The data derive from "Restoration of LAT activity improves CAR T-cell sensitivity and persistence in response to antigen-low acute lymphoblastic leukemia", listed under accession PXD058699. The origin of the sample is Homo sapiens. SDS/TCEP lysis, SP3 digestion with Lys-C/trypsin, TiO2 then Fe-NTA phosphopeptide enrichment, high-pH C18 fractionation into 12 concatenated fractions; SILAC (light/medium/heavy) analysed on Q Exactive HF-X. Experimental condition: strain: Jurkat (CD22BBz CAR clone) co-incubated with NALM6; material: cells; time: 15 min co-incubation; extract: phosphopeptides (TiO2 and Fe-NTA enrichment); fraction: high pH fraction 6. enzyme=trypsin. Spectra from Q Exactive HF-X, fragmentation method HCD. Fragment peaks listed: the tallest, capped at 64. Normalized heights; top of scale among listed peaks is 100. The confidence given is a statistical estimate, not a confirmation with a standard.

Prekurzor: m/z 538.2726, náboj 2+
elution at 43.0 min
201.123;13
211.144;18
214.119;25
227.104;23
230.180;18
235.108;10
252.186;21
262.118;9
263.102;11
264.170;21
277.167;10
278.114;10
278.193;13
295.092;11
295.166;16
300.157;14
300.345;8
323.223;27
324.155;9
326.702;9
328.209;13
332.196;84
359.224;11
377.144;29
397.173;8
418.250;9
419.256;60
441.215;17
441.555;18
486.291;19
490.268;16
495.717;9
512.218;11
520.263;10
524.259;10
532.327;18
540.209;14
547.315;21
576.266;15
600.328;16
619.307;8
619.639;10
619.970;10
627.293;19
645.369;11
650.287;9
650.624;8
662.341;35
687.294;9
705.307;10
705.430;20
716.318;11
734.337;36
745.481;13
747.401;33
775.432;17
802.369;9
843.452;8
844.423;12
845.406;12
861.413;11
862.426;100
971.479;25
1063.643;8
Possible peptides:
- NVDFNYATK[Label:2H(4)] | 0.99
Modifications: a SILAC label on K9 | Formula: C48H66[2H]4N12O16 | Monoisotopic mass: 1074.5284 Da | Mass error: +2.1 ppm | Protein: Ataxin-2-like protein (ATXN2L, Q8WWM7) | Protein positions: 197-205 | Species: Homo sapiens | Measured neutral mass: 1074.531 Da | Stretches of unproven order: N1-V2, T8-K9
Explained peaks: 862.426: y7, 747.401: y6, 377.144: internal DFN, 323.223: y3, 214.119: b2, 252.186: y2, 486.291: y4, 600.328: y5, 540.209: internal DFNY, 844.423: y7-H2O, 845.406: y7-NH3